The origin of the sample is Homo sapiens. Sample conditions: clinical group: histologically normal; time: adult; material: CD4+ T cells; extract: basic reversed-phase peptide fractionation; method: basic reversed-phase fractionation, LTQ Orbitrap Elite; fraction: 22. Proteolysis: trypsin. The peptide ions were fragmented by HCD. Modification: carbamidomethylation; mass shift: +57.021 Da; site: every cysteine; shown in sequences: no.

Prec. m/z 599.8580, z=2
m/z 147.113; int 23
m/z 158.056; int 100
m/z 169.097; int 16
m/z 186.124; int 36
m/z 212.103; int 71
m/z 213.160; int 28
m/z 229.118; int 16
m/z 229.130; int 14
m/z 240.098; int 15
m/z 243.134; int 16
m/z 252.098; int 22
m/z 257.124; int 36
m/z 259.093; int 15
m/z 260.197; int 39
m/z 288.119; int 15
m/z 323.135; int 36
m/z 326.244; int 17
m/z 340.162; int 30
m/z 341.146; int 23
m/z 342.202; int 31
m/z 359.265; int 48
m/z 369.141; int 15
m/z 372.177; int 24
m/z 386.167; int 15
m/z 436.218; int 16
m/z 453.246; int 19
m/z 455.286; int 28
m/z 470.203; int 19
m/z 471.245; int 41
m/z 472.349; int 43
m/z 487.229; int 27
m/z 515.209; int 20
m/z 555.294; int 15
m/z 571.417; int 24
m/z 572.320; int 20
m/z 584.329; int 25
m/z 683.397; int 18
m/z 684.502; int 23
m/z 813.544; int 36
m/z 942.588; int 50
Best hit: [Carbamyl]-NVEELVIVLK (99%)
Modifications: carbamylation on the N-terminus
Elemental formula: C54H95N13O17
Theoretical neutral mass: 1197.6969 Da
Precursor mass error: +3.8 ppm
Backbone bonds with an ion: 9 of 9
Protein's organism: Homo sapiens
Observed mass: 1197.701 Da
Assigned peaks: 147.113 y1; 260.197 y2; 359.265 y3; 472.349 y4; 571.417 y5; 684.502 y6; 813.544 y7; 942.588 y8; 158.056 b1; 257.124 b2; 386.167 b3; 515.209 b4; 240.098 b2-NH3; 369.141 b3-NH3; 229.130 a2; 213.160 internal LV; 229.118 internal VE; 243.134 internal EL; 259.093 internal EE; 326.244 internal LVI; 342.202 internal ELV; 372.177 internal EEL; 455.286 internal ELVI; 471.245 internal VEEL